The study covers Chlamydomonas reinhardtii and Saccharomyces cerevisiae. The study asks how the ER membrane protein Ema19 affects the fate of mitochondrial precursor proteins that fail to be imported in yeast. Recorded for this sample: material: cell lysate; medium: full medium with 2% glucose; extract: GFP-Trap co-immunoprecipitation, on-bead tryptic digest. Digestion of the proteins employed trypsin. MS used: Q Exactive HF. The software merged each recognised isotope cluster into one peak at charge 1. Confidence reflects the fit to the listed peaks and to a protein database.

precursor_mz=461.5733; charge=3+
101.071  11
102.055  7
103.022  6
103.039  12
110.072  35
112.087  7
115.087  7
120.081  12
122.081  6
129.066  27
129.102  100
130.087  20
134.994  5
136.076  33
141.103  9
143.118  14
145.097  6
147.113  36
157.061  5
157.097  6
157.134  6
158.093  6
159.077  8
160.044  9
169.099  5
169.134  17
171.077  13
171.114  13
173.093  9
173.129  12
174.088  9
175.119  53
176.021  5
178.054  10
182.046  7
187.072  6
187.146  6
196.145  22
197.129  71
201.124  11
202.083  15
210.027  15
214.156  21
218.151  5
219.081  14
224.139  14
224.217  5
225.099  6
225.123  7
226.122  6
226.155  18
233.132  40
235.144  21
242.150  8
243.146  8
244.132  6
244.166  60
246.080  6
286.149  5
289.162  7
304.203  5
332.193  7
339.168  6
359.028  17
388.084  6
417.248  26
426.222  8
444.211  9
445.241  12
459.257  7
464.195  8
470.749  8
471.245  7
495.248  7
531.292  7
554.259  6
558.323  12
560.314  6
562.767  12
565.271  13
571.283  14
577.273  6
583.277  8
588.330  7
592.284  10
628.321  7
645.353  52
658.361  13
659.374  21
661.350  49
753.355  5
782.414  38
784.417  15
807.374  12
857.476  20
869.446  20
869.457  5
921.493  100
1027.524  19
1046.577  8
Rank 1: QINSASHSLSNPK
How sure: high, 99%
Modifications: none
Elemental formula: C57H95N19O21
Calculated mass: 1381.6950 Da
Mass error: +2.2 ppm
Share of listed intensity explained: 35%
Bonds covered: 10 of 12
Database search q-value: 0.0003
Protein: Serine/threonine-protein kinase STE20 (STE20, Q03497)
Residues: 221-233
Organism: Saccharomyces cerevisiae
Measured neutral mass: 1381.698 Da
Order taken from the database: Q1-I2, S10-N11
Fragment ions: 101.07 a(1), 110.07 imm(H), 129.10 y(1)-18, 130.09 y(1)-17, 147.11 y(1), 214.16 a(2), 224.14 b(2)-18, 225.12 b(2)-17, 226.16 y(2)-18, 242.15 b(2), 244.17 y(2), 339.17 b(3)-17, 426.22 y(8)-18^2+, 445.24 y(4), 470.75 y(9)^2+, 558.32 y(5), 562.77 y(11)-17^2+, 571.28 y(11)^2+, 583.28 b(6)-18, 645.35 y(6), 782.41 y(7), 807.37 b(8)-18, 869.45 y(8), 1027.52 y(10)